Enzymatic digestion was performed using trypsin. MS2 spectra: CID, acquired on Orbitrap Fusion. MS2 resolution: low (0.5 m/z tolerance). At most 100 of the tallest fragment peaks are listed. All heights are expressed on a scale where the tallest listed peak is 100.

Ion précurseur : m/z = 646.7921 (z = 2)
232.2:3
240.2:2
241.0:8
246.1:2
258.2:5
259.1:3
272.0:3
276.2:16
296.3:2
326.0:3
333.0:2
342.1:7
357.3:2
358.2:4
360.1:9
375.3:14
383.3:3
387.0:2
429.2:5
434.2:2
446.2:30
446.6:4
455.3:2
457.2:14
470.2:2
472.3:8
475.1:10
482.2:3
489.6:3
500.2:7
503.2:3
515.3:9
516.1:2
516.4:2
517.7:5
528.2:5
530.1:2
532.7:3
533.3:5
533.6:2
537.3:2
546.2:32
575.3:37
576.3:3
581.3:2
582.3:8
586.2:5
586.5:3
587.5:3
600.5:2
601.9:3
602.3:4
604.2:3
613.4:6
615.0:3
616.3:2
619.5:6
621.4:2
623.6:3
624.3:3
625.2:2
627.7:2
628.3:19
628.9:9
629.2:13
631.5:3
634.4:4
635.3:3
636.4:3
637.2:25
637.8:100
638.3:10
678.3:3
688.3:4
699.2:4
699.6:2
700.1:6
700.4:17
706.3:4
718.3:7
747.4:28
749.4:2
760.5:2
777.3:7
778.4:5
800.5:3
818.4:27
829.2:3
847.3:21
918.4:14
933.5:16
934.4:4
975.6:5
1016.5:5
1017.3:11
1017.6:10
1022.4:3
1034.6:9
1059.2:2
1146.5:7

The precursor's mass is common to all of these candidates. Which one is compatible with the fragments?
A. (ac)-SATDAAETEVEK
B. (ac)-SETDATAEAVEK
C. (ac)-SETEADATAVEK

Answer: B

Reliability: 0.99
Marked peaks:
mz,ion
241.0,b(2)-H2O
276.2,y(2)
342.1,b(3)-H2O
358.2,y(3)-NH3
360.1,b(3)
375.3,y(3)
446.2,y(4)
457.2,b(4)-H2O
475.1,b(4)
528.2,b(5)-H2O
546.2,b(5)
575.3,y(5)
576.3,y(5)+i
628.3,y(6)-H2O
637.8,prec-H2O(2+)
718.3,b(7)
747.4,y(7)
818.4,y(8)
829.2,b(8)-H2O
847.3,b(8)
918.4,b(9)
933.5,y(9)
934.4,y(9)+i
1016.5,y(10)-H2O
1034.6,y(10)